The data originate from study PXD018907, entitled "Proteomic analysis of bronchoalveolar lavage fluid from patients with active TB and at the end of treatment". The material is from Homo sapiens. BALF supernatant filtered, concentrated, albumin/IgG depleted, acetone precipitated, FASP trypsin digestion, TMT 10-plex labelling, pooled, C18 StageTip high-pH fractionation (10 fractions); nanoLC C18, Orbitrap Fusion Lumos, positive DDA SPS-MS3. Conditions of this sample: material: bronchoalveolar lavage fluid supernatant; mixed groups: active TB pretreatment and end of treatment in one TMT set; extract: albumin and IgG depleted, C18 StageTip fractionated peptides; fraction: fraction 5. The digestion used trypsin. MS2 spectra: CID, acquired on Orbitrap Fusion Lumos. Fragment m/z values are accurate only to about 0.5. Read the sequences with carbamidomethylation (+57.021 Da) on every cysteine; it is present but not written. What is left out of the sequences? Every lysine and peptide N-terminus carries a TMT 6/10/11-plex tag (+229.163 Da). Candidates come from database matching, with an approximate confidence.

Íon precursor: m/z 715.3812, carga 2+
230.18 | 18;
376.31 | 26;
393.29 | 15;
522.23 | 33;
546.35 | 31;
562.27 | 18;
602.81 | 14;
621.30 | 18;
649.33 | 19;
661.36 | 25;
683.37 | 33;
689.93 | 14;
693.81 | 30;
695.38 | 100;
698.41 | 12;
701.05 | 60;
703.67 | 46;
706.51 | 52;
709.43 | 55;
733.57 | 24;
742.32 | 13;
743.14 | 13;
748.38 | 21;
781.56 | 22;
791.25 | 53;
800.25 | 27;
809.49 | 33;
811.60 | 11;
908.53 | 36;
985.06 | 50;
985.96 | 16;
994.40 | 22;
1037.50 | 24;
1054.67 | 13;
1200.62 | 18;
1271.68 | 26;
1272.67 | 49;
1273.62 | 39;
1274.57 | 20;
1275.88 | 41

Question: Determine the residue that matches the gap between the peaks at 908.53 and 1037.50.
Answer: Observed 128.97, residue mass 129.04, matched to glutamate (E).

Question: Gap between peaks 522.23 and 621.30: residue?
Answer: Gap of 99.07 observed, consistent with residue mass 99.07 for valine (V).

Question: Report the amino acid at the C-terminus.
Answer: Residue: lysine (K).

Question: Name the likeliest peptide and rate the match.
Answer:
1. YEVCSWK: very strong

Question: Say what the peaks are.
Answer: y(1) = 376.31, b(1) = 393.29, b(2) = 522.23, y(2) = 562.27, b(3) = 621.30, y(3) = 649.33, parent-H2O(2+) = 706.51, b(4) = 781.56, y(4) = 809.49, y(5) = 908.53, y(6) = 1037.50, b(6) = 1054.67